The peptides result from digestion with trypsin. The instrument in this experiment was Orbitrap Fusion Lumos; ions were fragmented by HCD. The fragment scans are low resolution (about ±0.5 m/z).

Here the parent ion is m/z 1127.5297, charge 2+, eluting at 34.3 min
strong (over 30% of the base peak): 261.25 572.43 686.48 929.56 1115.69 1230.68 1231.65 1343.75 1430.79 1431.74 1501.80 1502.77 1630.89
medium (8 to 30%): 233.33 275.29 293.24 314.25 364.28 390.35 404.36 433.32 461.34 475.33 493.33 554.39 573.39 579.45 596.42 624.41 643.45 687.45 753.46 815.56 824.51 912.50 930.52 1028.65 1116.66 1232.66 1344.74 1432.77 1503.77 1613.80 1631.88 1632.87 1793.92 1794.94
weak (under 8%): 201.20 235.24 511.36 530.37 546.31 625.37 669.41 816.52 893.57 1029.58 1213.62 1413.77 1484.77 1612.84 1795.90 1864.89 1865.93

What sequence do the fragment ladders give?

The precursor sits at m/z 1127.5297 with charge 2+, so the neutral mass is 2253.045 Da.

y-ion ladder, read starting at the C-terminus, from H2O plus a proton (19.018):
y? 275.29: +256.27 = perhaps K/Q + K/Q
y? 404.36: +129.07 = E
y? 475.33: +70.97 = A
y? 572.43: +97.10 = P
y? 686.48: +114.05 = N
y? 815.56: +129.08 = E
y? 929.56: +114.00 = N
y? 1028.65: +99.09 = V
y? 1115.69: +87.04 = S
y? 1230.68: +114.99 = D
y? 1343.75: +113.07 = L/I
y? 1430.79: +87.04 = S
y? 1501.80: +71.01 = A
y? 1630.89: +129.09 = E
y? 1793.92: +163.03 = Y
y? 1864.89: +70.97 = A
MH+ - last y ion: 389.16 = residues left unassigned

Reading from the N-terminal end, the b series starts at a proton (1.007):
b2 261.25: +260.24 = a gap that fits E + M, or F + L/I, or L/I + M(+15.99), or P + Y (order open)
b3 390.35: +129.10 = E
b4 461.34: +70.99 = A
b5 624.41: +163.07 = Y
b6 753.46: +129.05 = E
b7 824.51: +71.05 = A

Result: (260.24 Da)EAYEASLDSVNENPAE(256.27 Da), incomplete where a mass is shown. Any L could be I.

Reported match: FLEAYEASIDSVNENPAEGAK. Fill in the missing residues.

260.24 = FL (calculated 260.152)
256.27 = GAK (calculated 256.154)
Whole peptide: calculated 2253.044 Da, measured 2253.045.

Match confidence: secure
Fragment matches:
mz,ion
275.29,y3
404.36,y4
475.33,y5
572.43,y6
686.48,y7
815.56,y8
929.56,y9
1028.65,y10
1115.69,y11
1230.68,y12
1343.75,y13
1430.79,y14
1501.80,y15
1630.89,y16
1793.92,y17
1864.89,y18
261.25,b2
390.35,b3
461.34,b4
624.41,b5
753.46,b6
824.51,b7
201.20,y2-NH3
554.39,y6-H2O
669.41,y7-NH3
912.50,y9-NH3
1213.62,y12-NH3
1413.77,y14-NH3
1484.77,y15-NH3
1612.84,y16-H2O
1613.80,y16-NH3
893.57,b8-H2O
233.33,a2
433.32,a4
596.42,a5
573.39,y6+i
687.45,y7+i
816.52,y8+i
930.52,y9+i
1029.58,y10+i
1116.66,y11+i
1231.65,y12+i
1344.74,y13+i
1431.74,y14+i
1502.77,y15+i
1631.88,y16+i
1794.94,y17+i
1865.93,y18+i